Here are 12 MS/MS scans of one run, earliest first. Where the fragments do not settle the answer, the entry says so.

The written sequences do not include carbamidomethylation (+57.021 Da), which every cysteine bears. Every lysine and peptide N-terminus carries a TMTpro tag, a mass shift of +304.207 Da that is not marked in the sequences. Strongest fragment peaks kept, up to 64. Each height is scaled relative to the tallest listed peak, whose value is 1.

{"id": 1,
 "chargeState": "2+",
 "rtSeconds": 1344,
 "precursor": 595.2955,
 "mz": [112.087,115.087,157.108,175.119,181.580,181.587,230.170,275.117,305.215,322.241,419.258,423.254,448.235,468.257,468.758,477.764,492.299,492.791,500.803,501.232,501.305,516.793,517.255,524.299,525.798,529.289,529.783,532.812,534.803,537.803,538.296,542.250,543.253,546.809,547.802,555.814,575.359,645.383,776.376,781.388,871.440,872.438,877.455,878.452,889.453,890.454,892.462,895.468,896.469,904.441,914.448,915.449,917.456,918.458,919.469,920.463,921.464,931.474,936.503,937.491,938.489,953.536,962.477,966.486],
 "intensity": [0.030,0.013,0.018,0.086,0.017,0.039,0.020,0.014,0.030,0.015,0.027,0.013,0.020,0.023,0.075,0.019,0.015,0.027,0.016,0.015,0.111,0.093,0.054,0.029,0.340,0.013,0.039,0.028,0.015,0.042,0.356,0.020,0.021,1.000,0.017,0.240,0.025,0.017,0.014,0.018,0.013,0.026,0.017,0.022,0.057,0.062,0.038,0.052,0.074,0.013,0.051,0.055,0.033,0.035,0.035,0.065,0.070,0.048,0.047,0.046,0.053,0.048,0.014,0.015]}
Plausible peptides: not identified
Precursor neutral mass: 1188.576 Da

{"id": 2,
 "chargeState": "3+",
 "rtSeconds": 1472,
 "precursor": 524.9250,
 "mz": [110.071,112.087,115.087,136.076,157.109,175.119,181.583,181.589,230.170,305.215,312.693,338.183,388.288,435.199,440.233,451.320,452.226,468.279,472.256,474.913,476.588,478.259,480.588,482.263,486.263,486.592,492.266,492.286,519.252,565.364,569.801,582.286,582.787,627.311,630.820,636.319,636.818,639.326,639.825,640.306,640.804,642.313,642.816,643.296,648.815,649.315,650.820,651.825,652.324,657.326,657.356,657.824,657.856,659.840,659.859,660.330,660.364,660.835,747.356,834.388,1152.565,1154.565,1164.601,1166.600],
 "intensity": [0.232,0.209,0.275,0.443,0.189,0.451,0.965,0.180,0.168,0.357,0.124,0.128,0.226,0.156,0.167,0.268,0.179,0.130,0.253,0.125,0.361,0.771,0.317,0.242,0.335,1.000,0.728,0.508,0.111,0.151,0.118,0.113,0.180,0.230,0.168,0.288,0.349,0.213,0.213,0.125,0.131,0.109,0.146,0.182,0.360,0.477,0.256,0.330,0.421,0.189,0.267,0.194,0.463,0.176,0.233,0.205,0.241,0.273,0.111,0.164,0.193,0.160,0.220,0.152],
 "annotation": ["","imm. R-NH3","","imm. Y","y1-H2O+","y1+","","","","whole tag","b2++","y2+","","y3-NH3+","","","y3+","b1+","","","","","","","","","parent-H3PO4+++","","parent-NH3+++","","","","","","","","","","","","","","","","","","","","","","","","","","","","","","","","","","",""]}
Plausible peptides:
1) YRS(+79.97)SSRNYR - 30%
2) YRSS(+79.97)SRNYR - 15%
3) YRSSS(+79.97)RNYR - 15%
Same sequence; the site is what is uncertain.
Precursor neutral mass: 1571.753 Da

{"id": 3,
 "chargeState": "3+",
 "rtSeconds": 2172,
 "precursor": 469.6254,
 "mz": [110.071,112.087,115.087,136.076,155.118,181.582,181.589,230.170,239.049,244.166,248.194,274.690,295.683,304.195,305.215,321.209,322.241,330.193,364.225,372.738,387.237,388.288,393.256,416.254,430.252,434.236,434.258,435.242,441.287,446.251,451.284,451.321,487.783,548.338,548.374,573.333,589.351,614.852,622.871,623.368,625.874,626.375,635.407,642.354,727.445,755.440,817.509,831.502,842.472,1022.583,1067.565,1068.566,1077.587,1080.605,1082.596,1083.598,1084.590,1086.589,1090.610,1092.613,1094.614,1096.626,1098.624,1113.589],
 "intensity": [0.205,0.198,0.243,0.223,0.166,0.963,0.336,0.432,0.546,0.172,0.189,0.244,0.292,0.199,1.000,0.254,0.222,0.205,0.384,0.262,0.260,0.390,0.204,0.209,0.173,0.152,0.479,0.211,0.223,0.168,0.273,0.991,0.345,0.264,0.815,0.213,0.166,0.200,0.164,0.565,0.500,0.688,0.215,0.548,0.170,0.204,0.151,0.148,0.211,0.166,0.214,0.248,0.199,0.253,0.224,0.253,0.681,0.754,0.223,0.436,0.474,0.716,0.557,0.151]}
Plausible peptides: not identified
Precursor neutral mass: 1405.854 Da

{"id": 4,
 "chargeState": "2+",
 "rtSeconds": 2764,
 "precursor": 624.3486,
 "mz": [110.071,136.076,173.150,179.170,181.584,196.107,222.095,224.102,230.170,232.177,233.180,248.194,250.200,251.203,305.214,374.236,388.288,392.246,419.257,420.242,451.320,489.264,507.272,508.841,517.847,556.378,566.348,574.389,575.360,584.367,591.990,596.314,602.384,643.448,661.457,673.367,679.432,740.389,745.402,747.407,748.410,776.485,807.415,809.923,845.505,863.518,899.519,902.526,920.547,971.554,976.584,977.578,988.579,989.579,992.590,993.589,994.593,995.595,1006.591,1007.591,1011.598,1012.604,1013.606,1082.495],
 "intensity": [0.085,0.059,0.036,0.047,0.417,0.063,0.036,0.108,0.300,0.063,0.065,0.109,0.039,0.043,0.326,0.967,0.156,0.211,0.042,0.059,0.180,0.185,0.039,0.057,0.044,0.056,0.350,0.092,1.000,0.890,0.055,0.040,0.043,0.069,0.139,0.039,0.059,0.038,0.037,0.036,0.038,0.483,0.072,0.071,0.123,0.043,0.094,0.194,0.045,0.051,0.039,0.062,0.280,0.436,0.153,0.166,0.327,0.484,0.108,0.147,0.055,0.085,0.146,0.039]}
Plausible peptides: no confident match
Precursor neutral mass: 1246.683 Da

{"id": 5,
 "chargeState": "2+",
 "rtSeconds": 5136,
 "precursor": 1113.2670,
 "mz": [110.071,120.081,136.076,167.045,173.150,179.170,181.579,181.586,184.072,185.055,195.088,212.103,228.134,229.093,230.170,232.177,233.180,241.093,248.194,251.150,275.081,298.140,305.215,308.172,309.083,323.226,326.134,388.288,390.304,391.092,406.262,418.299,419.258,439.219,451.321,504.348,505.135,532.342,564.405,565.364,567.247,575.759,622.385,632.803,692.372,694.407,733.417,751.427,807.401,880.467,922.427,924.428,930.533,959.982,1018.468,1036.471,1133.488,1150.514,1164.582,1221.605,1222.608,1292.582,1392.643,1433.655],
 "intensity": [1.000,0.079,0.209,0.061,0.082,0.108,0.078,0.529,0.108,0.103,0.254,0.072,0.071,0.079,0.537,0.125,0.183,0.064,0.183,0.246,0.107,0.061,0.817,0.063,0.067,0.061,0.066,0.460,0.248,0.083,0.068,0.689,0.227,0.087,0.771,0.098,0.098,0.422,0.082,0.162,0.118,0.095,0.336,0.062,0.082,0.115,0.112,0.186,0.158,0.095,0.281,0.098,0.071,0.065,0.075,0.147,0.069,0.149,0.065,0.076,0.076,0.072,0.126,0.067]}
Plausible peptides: unassigned
Precursor neutral mass: 2224.519 Da

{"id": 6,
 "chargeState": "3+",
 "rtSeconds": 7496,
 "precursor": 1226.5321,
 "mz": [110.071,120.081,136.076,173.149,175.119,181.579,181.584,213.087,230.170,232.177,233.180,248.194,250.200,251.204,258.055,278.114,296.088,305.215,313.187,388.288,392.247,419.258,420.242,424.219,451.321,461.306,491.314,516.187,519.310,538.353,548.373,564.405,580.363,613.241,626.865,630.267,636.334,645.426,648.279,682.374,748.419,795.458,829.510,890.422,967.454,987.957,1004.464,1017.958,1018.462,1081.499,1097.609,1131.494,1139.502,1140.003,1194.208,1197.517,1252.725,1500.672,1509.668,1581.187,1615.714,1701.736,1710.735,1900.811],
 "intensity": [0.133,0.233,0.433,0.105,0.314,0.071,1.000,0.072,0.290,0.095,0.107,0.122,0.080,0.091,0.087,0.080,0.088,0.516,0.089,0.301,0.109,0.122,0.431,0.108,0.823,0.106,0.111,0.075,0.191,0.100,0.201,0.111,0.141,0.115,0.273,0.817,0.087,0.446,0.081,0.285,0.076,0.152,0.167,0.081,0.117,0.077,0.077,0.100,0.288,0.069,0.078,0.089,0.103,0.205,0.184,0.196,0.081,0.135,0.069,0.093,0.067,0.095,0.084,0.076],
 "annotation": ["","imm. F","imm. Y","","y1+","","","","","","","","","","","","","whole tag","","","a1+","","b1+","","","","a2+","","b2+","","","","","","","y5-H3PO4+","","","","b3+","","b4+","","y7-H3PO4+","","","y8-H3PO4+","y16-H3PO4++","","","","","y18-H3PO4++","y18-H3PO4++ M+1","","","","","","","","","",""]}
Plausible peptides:
1) DVYIYNDDQDYTRDANYFNFIPS(+79.97)CER - 90%
Molecular formula: C153[13C]7H227N38[15N]2O56PS
Mass error: -0.9 ppm
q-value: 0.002
Species: Plasmodium falciparum
Precursor neutral mass: 3676.574 Da
Order taken from the database: Y5-E25

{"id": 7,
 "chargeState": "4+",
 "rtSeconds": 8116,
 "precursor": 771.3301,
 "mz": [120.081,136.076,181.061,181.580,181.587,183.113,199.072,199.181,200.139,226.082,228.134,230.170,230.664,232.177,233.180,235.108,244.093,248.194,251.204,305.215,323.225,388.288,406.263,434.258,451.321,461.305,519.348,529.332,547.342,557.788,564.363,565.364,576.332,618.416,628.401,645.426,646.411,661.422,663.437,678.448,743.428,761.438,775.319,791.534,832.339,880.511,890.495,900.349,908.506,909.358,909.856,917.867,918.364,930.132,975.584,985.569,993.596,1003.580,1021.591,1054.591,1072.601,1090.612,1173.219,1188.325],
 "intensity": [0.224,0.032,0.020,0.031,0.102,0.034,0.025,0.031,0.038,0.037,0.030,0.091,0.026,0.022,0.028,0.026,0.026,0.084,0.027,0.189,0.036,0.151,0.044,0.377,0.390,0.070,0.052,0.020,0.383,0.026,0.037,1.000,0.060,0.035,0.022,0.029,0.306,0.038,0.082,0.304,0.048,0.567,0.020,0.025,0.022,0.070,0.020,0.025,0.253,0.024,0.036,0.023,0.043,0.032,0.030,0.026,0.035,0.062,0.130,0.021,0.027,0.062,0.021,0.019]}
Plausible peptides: not identified
Precursor neutral mass: 3081.291 Da

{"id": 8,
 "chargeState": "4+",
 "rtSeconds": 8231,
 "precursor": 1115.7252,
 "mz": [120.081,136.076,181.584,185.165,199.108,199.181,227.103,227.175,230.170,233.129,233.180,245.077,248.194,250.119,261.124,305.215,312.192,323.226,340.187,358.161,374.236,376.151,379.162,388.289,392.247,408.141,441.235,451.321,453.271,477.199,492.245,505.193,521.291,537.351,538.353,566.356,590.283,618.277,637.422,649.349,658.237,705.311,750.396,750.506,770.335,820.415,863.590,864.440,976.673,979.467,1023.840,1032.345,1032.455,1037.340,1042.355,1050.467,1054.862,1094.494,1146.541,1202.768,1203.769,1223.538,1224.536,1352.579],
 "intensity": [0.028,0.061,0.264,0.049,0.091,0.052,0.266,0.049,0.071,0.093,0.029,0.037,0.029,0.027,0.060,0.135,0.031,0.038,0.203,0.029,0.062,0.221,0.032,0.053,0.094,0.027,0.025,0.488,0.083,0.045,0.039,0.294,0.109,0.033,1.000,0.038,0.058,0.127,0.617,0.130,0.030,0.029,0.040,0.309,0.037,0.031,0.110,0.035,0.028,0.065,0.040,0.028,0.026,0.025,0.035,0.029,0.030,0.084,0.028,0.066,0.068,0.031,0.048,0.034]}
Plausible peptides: no confident match
Precursor neutral mass: 4458.872 Da

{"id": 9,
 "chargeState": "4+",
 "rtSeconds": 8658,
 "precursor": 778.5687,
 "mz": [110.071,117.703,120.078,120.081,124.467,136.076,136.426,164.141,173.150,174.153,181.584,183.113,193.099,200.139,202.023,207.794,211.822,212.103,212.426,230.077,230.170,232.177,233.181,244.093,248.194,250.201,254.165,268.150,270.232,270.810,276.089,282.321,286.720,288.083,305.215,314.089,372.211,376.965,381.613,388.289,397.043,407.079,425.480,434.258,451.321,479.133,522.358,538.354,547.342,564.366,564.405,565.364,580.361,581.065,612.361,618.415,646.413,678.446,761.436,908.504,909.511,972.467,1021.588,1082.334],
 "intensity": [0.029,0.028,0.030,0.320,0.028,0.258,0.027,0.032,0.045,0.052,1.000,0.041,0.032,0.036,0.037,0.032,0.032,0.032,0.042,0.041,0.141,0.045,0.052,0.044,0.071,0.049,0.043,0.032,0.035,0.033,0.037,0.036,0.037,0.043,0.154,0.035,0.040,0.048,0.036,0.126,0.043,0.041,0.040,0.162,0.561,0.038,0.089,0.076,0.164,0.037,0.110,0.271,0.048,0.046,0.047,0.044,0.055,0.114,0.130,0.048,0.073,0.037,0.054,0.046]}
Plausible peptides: none found
Precursor neutral mass: 3110.246 Da

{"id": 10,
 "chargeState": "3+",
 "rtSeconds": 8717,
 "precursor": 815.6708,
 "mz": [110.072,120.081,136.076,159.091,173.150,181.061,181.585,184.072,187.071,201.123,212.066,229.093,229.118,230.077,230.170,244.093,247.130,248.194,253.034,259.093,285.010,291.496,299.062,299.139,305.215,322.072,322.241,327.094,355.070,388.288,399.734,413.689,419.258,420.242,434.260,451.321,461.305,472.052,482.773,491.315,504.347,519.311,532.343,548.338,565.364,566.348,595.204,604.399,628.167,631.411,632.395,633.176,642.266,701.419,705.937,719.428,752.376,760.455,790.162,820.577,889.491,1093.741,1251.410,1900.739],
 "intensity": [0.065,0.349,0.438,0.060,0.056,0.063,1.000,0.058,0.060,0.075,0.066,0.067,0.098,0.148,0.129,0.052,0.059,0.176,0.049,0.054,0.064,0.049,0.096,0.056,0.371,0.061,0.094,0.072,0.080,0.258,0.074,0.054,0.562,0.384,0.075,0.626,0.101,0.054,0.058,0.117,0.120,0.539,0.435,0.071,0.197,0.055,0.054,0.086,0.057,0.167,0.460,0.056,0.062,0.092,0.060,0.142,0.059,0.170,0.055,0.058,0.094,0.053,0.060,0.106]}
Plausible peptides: no reliable match
Precursor neutral mass: 2443.991 Da

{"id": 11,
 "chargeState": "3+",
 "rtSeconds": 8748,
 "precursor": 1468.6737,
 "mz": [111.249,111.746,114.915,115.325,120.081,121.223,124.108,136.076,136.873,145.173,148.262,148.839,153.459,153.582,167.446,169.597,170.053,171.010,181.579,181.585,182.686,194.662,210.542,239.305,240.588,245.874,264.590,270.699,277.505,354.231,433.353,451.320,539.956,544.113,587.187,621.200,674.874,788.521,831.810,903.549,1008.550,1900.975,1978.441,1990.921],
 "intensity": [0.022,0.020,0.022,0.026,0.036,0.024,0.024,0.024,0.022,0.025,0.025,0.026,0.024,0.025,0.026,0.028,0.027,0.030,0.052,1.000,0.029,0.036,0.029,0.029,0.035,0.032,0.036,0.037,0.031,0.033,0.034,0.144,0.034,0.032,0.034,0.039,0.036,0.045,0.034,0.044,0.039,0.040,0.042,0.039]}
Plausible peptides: unknown
Precursor neutral mass: 4402.999 Da

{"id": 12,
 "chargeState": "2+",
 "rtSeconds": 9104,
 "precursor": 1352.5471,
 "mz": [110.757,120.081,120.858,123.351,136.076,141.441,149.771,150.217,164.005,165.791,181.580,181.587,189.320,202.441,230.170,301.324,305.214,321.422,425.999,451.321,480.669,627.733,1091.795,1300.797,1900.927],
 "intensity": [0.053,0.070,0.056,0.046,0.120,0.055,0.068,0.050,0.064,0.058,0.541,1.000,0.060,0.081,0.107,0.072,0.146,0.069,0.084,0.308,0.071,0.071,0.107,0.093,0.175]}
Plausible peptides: not identified
Precursor neutral mass: 2703.080 Da

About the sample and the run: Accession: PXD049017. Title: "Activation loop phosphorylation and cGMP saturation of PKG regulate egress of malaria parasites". Species: Plasmodium falciparum 3D7. Protease for the digest: trypsin. How were the spectra acquired? On Orbitrap Eclipse, using HCD.